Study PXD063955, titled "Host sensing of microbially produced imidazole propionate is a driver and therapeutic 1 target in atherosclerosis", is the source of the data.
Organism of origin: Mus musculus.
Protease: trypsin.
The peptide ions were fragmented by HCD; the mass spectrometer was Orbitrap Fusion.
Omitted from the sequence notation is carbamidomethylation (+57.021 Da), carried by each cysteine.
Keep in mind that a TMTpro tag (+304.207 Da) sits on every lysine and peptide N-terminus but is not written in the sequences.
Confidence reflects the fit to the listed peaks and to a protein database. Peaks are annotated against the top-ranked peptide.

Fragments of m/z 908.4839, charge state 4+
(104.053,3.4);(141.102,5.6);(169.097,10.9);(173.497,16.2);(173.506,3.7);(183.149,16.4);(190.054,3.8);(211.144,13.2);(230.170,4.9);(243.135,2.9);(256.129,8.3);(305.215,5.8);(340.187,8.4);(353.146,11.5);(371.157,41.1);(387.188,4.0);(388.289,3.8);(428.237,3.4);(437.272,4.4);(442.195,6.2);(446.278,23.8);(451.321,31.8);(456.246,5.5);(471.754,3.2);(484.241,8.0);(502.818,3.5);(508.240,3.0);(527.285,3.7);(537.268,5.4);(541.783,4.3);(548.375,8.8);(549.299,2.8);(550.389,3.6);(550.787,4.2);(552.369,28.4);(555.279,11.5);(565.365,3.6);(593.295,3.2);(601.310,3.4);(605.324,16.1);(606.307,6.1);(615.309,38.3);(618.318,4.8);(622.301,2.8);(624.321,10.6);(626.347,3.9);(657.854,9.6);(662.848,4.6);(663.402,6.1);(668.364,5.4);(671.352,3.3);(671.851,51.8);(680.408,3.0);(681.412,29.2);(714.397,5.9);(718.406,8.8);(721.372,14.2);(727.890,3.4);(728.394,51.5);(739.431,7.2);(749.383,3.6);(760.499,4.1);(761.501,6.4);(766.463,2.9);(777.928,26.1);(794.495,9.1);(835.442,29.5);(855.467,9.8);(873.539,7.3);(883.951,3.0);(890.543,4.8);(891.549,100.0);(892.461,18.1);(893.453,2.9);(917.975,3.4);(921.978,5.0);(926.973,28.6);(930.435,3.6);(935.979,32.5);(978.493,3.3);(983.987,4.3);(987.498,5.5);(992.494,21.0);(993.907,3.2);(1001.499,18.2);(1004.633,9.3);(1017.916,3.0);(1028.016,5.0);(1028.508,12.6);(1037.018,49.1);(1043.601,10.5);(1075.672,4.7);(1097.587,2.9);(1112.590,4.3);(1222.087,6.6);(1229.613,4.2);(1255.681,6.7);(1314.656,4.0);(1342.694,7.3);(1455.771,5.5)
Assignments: 104.053 (imm M), 141.102 (AP-CO internal), 169.097 (AP internal), 183.149 (LP-CO internal), 211.144 (LP internal), 243.135 (EL internal), 256.129 (PAS internal), 305.215 (cleaved tag), 340.187 (PLE internal), 371.157 (PASD internal), 387.188 (ASDL internal), 428.237 (b5++), 437.272 (y5-H2O++), 446.278 (y5++), 451.321 (y1), 471.754 (b6++), 484.241 (PASDL internal), 502.818 (y6++), 541.783 (b8-H2O++), 550.787 (b8++), 552.369 (y2), 555.279 (PASDLA internal), 605.324 (b3), 606.307 (b9-H2O++), 615.309 (b9++), 662.848 (b10-H2O++), 663.402 (y3-H2O), 671.851 (b10++), 681.412 (y3), 718.406 (b4), 728.394 (b11++), 777.928 (b12++), 794.495 (y4), 835.442 (b13++), 855.467 (b5), 873.539 (y5-H2O), 883.951 (b14-NH3++), 891.549 (y5), 892.461 (b14++), 926.973 (b15-H2O++), 935.979 (b15++), 992.494 (b16-H2O++), 1001.499 (b16++), 1004.633 (y6), 1028.016 (b17-H2O++), 1028.508 (b17-NH3++), 1037.018 (b17++), 1075.672 (y7), 1222.087 (b21++), 1229.613 (b9), 1342.694 (b10), 1455.771 (b11)
Rank 1: NADLHSGTELIVDNSMAPASDLALPLETK
Confidence: 0.99
Molecular formula: C145[13C]14H262N36[15N]4O53S
Precursor mass error: -1.2 ppm
Share of listed intensity explained: 78%
Cleavages seen: 22 of 28
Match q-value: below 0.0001
Source protein: Microtubule-associated protein 4 (Map4, P27546)
Protein positions: 529-557
Measured neutral mass: 3629.906 Da